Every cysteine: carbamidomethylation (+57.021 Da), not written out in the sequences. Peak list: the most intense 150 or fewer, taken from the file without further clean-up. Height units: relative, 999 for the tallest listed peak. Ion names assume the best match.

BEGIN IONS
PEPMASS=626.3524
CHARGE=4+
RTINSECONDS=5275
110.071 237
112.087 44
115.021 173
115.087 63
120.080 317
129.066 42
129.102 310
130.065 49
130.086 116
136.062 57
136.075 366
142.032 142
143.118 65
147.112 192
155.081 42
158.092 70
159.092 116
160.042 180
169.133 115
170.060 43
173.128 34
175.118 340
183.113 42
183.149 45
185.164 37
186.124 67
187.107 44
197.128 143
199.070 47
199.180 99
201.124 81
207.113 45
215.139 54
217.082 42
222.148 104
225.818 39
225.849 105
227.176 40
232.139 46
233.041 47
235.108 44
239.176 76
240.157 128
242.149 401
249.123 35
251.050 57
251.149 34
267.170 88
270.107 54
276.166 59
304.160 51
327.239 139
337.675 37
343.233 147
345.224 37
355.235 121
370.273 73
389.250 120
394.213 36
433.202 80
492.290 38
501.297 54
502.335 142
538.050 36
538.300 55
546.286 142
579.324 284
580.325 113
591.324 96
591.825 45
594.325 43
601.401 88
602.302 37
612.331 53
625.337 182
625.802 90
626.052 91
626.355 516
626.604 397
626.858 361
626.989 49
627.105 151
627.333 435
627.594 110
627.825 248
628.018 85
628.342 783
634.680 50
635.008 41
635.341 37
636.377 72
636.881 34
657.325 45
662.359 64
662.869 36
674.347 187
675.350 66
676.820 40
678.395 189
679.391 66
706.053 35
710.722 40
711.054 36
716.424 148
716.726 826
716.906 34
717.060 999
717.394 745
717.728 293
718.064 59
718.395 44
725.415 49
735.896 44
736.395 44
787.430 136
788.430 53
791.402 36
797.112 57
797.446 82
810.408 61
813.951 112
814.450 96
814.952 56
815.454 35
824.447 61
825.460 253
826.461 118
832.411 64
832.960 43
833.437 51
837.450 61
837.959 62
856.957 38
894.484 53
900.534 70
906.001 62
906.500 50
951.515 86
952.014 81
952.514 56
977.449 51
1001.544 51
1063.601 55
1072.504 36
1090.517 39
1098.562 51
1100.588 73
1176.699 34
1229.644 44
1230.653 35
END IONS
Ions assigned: 112.087 imm. R-NH3; 136.075 imm. Y; 158.092 y1-NH3; 175.118 y1; 183.149 a2; 186.124 y3-H2O^2+; 276.166 y2; 389.250 y3; 502.335 y4; 594.325 b6-H2O; 601.401 y5; 612.331 b6; 626.355 precursor^4+; 626.604 precursor^4+ isotope; 626.858 precursor^4+ 2nd isotope; 627.105 precursor^4+ 3rd isotope; 634.680 b18^3+; 716.424 y6; 725.415 b7; 797.112 y22^3+; 797.446 y22^3+ isotope; 824.447 y15-NH3^2+; 832.960 y15^2+; 837.450 b16^2+; 837.959 b16^2+ isotope; 900.534 y8; 951.515 b18^2+; 952.014 b18^2+ isotope; 952.514 b18^2+ 2nd isotope; 1063.601 y9; 1176.699 y10
Assignment: IPGKESLITDSGKLYALDVLLTR, probability 90%
PTMs: none; Elemental formula: C113H192N28O35; Theoretical neutral mass: 2501.4105 Da; Precursor mass error: -12.0 ppm; Bond coverage: 14 of 22; Protein match: Chromatin-remodeling ATPase INO80 (INO80, Q9ULG1); Location: 1090-1112; Neutral mass: 2501.380 Da; Stretches of unproven order: P2-S6, T9-K13

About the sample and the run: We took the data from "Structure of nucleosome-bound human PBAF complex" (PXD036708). This one is from Homo sapiens. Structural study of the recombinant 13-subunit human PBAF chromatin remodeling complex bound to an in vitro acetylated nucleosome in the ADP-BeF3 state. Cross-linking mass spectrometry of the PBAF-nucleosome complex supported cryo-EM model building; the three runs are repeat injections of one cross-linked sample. Conditions of this sample: strain: Expi293F; material: purified recombinant PBAF complex bound to acetylated nucleosome; treatment: DSS cross-linking with ADP-BeF3. Proteins were proteolysed with trypsin. Tandem mass spectra were obtained on Q Exactive by means of HCD fragmentation.